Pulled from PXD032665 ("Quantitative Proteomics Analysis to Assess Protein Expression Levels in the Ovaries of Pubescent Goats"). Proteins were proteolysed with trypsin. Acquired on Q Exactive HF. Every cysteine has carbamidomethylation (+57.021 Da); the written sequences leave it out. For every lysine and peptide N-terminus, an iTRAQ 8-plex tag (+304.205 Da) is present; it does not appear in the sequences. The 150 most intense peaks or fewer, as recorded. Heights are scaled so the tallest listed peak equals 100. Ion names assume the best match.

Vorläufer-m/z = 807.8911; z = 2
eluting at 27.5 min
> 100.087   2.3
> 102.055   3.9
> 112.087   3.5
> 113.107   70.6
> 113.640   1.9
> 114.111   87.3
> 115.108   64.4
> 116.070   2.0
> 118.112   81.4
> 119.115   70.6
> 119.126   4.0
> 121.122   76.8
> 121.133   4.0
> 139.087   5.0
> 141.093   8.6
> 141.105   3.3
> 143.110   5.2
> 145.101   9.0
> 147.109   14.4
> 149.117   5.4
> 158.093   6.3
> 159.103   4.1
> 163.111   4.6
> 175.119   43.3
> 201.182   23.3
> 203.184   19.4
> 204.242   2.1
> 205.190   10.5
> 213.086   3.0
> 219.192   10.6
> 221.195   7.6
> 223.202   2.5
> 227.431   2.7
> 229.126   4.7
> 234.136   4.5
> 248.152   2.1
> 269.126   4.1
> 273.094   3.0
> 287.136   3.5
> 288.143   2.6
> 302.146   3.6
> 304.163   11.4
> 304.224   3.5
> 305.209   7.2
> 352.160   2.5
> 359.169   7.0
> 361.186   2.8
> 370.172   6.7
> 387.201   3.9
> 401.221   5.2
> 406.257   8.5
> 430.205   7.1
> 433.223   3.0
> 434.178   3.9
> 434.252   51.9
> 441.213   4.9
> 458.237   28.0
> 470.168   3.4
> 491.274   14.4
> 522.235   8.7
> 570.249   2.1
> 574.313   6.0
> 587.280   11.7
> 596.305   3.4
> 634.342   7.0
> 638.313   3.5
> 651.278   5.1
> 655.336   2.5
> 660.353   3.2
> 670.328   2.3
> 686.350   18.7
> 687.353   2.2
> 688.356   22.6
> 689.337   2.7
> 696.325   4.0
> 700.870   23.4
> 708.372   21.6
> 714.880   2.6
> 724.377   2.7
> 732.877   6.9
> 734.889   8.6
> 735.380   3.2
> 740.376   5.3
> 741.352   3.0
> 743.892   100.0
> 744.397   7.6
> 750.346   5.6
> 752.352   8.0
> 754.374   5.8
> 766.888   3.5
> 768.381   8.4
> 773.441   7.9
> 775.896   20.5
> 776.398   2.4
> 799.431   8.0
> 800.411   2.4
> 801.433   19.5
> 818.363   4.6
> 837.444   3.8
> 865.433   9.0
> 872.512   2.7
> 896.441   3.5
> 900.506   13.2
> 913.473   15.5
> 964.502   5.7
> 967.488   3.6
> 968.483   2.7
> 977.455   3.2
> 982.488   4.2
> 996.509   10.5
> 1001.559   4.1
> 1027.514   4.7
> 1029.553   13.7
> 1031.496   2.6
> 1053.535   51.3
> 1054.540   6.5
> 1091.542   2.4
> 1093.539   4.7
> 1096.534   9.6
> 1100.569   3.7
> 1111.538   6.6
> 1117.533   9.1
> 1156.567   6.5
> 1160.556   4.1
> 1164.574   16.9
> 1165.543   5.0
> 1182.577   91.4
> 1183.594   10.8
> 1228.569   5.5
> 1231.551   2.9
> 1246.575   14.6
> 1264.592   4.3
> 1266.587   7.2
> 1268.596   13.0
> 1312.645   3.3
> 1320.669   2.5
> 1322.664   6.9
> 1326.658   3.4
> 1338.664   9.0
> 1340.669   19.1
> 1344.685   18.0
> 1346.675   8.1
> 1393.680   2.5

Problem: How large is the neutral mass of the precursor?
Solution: In daltons, 1613.768, from (m/z − 1.00728) × 2.

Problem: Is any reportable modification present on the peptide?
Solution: Yes. To report: oxidation on M3 and oxidation on M9.

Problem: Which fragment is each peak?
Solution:
y1 175.119
y2 304.163
y4 522.235
y5 651.278
y6 750.346
y8 977.455
b1 434.252
b2 491.274
b3 638.313
b4 752.352
b5 865.433
b6 964.502
b7 1093.539
b8 1164.574
y1-NH3 158.093
y2-NH3 287.136
y3-NH3 434.178
y4-CH4SO 458.237
y5-CH4SO 587.280
y7-CH4SO 799.431
y8-CH4SO 913.473
y10-CH4SO 1117.533
b3-CH4SO 574.313
b4-CH4SO 688.356
b5-CH4SO 801.433
b6-CH4SO 900.506
b7-CH4SO 1029.553
a1 406.257
a5 837.444
E immonium 102.055
R-NH3 immonium 112.087
tag ion 305.209
reporter ion 113.107
reporter ion 114.111
reporter ion 115.108
reporter ion 118.112
reporter ion 119.115
reporter ion 121.122

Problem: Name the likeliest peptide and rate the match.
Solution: EGM[Oxidation]NIVEAM[Oxidation]ER (confident, 99%)

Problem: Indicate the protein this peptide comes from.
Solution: Peptidyl-prolyl cis-trans isomerase (PPIA, A0A452FNS1), residues 134 to 144 (shared; other genes: 2).

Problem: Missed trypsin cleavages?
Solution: No.

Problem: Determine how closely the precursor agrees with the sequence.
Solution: Calculation gives m/z 807.8921, hence an error of -1.2 ppm.